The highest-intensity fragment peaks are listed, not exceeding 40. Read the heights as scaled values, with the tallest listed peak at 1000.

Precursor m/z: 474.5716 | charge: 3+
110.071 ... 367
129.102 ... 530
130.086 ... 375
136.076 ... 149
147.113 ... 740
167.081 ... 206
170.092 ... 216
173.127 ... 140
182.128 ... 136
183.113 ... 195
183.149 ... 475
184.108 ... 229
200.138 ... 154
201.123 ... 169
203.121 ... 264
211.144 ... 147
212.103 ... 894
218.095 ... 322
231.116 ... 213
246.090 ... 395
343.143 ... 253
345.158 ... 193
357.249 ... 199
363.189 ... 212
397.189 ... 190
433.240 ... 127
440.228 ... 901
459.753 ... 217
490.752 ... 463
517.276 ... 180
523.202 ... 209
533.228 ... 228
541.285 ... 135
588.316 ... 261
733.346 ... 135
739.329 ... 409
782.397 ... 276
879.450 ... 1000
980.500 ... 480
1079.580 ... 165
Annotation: imm H 110.071; y1-H2O 129.102; y1-NH3 130.086; y1 147.113; internal VT-CO 173.127; internal VT-H2O 183.113; internal PI-CO 183.149; a2 184.108; internal VT 201.123; internal MV-CO 203.121; internal PI 211.144; b2 212.103; internal NM-CO 218.095; internal MV 231.116; internal NM 246.090; b3 343.143; internal NMV 345.158; y3 357.249; y6++ 363.189; y8++ 440.228; y9++ 490.752; y4 517.276; b10++ 533.228; y5 588.316; y7 782.397; y8 879.450; y9 980.500
Candidate: PNMVTPGHAC(cam)PIK
Confidence: confident
Monoisotopic mass: 1420.6955 Da
Precursor mass error: -1.8 ppm
Share of listed intensity explained: 80%
Backbone bonds with an ion: 10 of 12
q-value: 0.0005
Observed mass: 1420.693 Da
Stretches of unproven order: P1-N2, P11-I12

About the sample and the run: Species in the dataset: Homo sapiens and Mus musculus. Cleavage enzyme: trypsin. Note that fragmentation was by HCD.